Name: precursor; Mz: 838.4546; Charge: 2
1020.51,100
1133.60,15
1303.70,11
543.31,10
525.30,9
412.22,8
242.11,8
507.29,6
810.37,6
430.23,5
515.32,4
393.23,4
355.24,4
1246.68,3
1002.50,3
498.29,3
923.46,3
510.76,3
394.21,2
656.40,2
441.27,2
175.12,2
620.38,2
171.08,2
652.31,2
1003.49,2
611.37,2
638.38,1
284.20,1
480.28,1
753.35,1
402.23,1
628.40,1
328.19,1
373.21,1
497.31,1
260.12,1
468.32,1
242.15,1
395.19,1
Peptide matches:
- STALGLIPLGTGSDFAR (0.99)
Formula: C74H122N20O24
Theoretical neutral mass: 1674.8941 Da
Error: +0.3 ppm
Explained intensity: 90%
Bonds covered: 11 of 16
Protein: Sphingoid long-chain bases kinase 2 (KIW84_033489, A0A9D4XY78)
Neutral mass: 1674.895 Da
Order not fixed by the main ion series: S1-A3, G12-D14, F15-A16
Labelled peaks: 175.12 = y1; 393.23 = y3; 652.31 = y6; 753.35 = y7; 810.37 = y8; 923.46 = y9; 1020.51 = y10; 510.76 = y10++; 1133.60 = y11; 1246.68 = y12; 1303.70 = y13; 260.12 = b3; 373.21 = b4; 430.23 = b5; 543.31 = b6; 656.40 = b7; 1002.50 = y10-H2O; 1003.49 = y10-NH3; 171.08 = b2-H2O; 242.11 = b3-H2O; 412.22 = b5-H2O; 525.30 = b6-H2O; 638.38 = b7-H2O; 402.23 = a5; 515.32 = a6; 628.40 = a7; 242.15 = int ALG; 284.20 = int LGL; 355.24 = int ALGL

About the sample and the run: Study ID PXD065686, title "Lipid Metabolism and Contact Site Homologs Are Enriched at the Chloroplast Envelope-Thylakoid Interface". The sample was taken from Lathyrus oleraceus. The sample: material: chloroplast membrane fraction; extract: sucrose gradient membrane fraction, in-gel tryptic digest. Proteins were proteolysed with trypsin. The spectra were recorded on Orbitrap Eclipse.